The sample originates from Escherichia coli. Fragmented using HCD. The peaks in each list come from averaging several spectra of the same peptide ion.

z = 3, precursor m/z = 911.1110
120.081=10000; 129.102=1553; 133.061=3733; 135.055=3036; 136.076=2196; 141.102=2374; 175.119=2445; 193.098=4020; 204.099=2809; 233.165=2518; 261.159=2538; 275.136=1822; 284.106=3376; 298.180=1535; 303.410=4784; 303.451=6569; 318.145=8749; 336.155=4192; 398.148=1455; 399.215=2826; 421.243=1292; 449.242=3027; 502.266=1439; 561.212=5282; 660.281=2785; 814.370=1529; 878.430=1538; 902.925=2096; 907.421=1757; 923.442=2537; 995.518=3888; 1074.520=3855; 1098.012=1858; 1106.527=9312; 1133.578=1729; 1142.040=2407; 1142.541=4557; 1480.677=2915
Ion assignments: y1 = 175.119; y3 = 399.215; y7 = 923.442; y13 = 1480.677; y14^2+ = 814.370; y15^2+ = 907.421; y19^2+ = 1106.527; y20^2+ = 1142.040; b3 = 336.155; b4 = 449.242; y19-CH4SO^2+ = 1074.520; y19-NH3^2+ = 1098.012; b3-H2O = 318.145; b5-H2O = 502.266; a4 = 421.243; int(FI-CO) = 233.165; int(FI) = 261.159; int(PSL) = 298.180; imm F = 120.081; imm Y = 136.076; y20^2+ iso1 = 1142.541
Peptide call: STFIAPSLTWFGDNATVTM(+15.99)LYSHR [0.90]
Modifications: oxidation on M19
Formula: C124H183N31O37S
Explained intensity: 58%
Cleavages seen: 9 of 23